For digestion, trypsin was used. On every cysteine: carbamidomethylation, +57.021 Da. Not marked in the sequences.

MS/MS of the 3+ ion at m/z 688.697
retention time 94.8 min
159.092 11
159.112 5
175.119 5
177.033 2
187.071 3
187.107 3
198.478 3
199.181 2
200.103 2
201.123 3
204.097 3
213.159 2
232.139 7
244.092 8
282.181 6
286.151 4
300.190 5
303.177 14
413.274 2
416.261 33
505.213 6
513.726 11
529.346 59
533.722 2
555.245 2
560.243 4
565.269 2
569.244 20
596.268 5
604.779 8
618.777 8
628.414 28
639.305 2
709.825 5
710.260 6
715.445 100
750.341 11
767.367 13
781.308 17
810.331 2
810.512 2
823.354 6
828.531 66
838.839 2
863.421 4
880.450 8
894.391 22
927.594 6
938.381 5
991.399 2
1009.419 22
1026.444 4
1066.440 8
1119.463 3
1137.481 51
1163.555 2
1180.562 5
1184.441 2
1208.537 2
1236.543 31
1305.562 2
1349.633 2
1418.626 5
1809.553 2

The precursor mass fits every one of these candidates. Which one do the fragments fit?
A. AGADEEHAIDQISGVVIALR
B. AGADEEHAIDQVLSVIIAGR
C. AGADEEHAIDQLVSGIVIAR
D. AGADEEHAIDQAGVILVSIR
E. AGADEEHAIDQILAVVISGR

B; AGADEEHAIDQVLSVIIAGR. Matched b and y ions stand at 10 for A, 19 for B, 13 for C, 11 for D and 12 for E.

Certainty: 99%
Assignments:
- 715.445: y(7)
- 828.531: y(8)
- 529.346: y(5)
- 1137.481: b(11)
- 416.261: y(4)
- 1236.543: b(12)
- 628.414: y(6)
- 1009.419: b(10)
- 894.391: b(9)
- 569.244: b(11)(2+)
- 781.308: b(8)
- 303.177: y(3)
- 244.092: internal DQ
- 618.777: b(12)(2+)
- 232.139: y(2)
- 505.213: b(10)(2+)
- 927.594: y(9)
- 282.181: internal VLS-H2O
- 709.825: b(14)-H2O(2+)
- 175.119: y(1)
- 300.190: internal VLS
- 159.112: internal SV-CO
- 286.151: y(3)-NH3
- 560.243: b(11)-H2O(2+)
- 201.123: internal LS
- 187.107: internal SV
- 187.071: internal AD
- 1119.463: b(11)-H2O
- 1349.633: b(13)
- 200.103: b(3)
- 413.274: internal LSVI
- 213.159: internal VL
- 810.512: y(8)-H2O
- 991.399: b(10)-H2O